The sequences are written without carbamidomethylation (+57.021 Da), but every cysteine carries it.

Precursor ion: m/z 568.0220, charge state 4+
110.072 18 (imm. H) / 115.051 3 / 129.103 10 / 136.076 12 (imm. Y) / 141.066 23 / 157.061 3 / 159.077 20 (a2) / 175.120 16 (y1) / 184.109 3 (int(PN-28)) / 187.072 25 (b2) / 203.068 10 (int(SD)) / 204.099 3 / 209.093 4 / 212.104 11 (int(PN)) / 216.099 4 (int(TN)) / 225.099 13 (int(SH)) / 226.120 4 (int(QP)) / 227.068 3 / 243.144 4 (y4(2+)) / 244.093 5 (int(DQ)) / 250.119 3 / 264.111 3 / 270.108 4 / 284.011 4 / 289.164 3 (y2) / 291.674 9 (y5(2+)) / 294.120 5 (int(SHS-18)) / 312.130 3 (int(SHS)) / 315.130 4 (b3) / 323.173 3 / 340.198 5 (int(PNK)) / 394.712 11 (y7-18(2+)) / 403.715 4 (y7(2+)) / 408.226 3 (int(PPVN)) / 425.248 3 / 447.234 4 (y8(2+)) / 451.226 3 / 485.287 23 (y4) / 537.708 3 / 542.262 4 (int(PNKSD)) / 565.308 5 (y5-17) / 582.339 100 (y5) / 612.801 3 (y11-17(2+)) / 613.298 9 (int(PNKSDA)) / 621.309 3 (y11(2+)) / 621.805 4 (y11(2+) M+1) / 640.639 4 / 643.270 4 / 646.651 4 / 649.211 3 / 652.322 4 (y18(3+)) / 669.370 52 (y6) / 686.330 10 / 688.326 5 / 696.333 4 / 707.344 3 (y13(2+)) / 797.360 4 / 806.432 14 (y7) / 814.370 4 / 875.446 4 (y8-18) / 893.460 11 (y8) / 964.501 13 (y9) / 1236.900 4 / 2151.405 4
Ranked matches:
#1 ADQPNKSDATNYASHSPPVNR, 99%
Formula: C94H145N31O35
Precursor error: +3.1 ppm
Bonds covered: 12 of 20
From protein: AMSH-like protease (STAMBPL1, Q96FJ0)

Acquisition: The sample was prepared from Homo sapiens. Dissociation method: HCD.